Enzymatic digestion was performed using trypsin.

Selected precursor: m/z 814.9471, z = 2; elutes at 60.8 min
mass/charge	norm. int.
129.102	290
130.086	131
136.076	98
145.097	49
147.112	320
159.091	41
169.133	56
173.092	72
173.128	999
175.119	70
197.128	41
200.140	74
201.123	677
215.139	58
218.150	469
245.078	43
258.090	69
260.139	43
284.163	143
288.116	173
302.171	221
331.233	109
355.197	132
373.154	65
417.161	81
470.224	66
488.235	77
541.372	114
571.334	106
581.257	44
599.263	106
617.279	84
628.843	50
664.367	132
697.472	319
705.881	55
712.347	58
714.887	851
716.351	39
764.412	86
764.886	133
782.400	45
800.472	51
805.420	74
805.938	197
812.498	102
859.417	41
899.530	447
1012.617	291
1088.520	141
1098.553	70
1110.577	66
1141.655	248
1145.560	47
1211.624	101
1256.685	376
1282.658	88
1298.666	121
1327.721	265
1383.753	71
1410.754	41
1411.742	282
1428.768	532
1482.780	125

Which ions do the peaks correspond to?
173.128 [a2], 714.887 [y13²⁺], 201.123 [b2], 1428.768 [y13], 218.150 [y2], 899.530 [y8], 1256.685 [y11], 147.112 [y1], 697.472 [y6], 1012.617 [y9], 129.102 [y1-H2O], 1411.742 [b13], 1327.721 [y12], 1141.655 [y10], 302.171 [b3], 805.938 [precursor-H2O²⁺], 284.163 [b3-H2O], 1088.520 [b10], 355.197 [b4-H2O], 664.367 [y12²⁺], 130.086 [y1-NH3], 1482.780 [b14], 1298.666 [b12], 541.372 [y5], 331.233 [y3], 571.334 [y10²⁺], 599.263 [b6-H2O], 812.498 [y7], 617.279 [b6], 417.161 [int. TADE], 488.235 [b5], 200.140 [y2-H2O], 173.092 [int. TA], 1383.753 [a13], 470.224 [b5-H2O], 712.347 [b7-H2O], 705.881 [y13-H2O²⁺], 628.843 [y11²⁺], 145.097 [int. TA-CO], 245.078 [int. DE], 1410.754 [y13-H2O]

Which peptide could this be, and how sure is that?
TVTADELSDRPLIAK
Assignment confidence: 0.99

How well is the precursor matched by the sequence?
Error in ppm: +0.9 (calculated m/z 814.9463).